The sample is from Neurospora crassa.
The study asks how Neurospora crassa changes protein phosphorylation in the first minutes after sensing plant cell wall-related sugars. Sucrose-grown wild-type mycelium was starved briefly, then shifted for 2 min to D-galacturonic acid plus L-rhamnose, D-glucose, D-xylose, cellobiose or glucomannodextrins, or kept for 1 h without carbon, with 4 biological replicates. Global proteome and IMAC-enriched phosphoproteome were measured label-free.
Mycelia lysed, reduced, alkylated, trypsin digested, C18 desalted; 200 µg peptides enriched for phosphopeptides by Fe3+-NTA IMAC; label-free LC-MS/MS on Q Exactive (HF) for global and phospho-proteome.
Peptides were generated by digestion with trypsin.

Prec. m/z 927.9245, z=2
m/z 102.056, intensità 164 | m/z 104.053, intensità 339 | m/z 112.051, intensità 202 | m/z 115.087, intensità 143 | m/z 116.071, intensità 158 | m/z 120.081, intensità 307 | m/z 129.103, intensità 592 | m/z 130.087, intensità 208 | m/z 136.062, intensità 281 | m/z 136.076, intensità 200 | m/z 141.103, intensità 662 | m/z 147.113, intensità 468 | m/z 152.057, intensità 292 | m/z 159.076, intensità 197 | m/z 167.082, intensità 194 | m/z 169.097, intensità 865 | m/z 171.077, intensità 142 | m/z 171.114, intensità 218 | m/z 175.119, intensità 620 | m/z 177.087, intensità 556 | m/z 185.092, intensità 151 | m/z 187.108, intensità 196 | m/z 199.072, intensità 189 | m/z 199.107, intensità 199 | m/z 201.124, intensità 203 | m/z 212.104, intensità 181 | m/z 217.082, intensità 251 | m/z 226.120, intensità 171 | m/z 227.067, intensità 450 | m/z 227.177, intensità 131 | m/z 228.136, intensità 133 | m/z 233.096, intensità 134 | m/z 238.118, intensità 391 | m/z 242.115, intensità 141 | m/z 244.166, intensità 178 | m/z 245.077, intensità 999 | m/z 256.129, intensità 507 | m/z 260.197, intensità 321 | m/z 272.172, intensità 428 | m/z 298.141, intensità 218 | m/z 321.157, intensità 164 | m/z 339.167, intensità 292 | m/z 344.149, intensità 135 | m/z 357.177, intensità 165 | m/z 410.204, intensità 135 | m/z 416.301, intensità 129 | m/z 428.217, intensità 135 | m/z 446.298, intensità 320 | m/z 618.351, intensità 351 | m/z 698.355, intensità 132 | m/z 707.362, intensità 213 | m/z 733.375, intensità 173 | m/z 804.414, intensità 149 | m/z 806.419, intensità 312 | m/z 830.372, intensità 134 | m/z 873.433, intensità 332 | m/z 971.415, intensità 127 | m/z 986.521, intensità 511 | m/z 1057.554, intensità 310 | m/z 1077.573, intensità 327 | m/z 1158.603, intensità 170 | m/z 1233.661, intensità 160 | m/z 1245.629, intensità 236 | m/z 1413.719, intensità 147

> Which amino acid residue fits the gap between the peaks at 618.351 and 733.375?
Measured gap 115.024 versus residue mass 115.027: a match to aspartate (D).

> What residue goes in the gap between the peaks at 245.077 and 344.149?
The observed gap, 99.072, agrees with the residue mass of valine (V), 99.068.

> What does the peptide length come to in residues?
Residues: 18.

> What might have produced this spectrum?
#1 EDVPASTALS[Phospho]ADGDSVLK (confident)

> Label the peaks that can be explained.
  102.056 a1
  129.103 y1-H2O
  130.087 y1-NH3
  147.113 y1
  217.082 a2
  227.067 b2-H2O
  238.118 int PAS-H2O
  245.077 b2
  256.129 int PAS
  260.197 y2
  344.149 b3
  357.177 int PAST
  428.217 int PASTA
  446.298 y4
  618.351 y6
  707.362 y15-H3PO4++
  733.375 y7
  804.414 y8
  873.433 y9-H3PO4
  971.415 y9
  986.521 y10-H3PO4
  1057.554 y11-H3PO4
  1158.603 y12-H3PO4
  1245.629 y13-H3PO4
  1413.719 y15-H3PO4

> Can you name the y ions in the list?
y1, y2, y4, y6, y7, y8 and y9.

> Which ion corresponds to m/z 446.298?
The annotation at m/z 446.298 is y4, which stands for the last 4 residues (SVLK), charge 1+.

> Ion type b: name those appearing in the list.
b2 and b3.

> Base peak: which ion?
m/z 245.077 = b2; the first 2 residues (ED), charge 1+.